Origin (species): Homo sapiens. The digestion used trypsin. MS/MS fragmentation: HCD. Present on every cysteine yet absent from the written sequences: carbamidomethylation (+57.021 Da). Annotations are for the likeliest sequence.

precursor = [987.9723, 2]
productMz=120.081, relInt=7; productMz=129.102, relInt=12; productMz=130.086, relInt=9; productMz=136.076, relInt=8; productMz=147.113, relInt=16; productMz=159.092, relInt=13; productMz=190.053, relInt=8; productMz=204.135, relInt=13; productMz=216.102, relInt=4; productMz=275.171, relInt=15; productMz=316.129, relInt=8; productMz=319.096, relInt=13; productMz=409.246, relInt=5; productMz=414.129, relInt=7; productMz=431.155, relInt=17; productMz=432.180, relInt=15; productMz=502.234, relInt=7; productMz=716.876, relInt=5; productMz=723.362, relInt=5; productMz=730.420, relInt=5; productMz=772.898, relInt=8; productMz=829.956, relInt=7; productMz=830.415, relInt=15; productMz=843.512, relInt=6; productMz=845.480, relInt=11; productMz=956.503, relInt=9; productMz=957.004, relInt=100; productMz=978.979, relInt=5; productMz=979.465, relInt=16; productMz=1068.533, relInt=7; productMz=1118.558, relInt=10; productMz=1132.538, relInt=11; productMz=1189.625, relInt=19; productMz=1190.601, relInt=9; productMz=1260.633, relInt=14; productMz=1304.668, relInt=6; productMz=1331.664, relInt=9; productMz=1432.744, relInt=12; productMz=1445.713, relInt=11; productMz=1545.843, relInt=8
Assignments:
ion	m/z
y1	147.11
y2	204.14
y3	275.17
y7	730.42
y8	843.51
y10	1118.56
y12	1260.63
y13	1331.66
y14	1445.71
y14(2+)	723.36
y15(2+)	772.90
y16(2+)	830.42
b2	316.13
b3	431.16
y1-H2O	129.10
y1-NH3	130.09
parent-NH3(2+)	979.47
imm W	159.09
Putative IDs:
1. WEDVNAAACDLAREVAGK (prob. 99%)
Modified residues: only the fixed ones
Theoretical neutral mass: 1973.9265 Da
Share of listed intensity explained: 42%
Backbone bonds with an ion: 11 of 17
Neutral mass: 1973.930 Da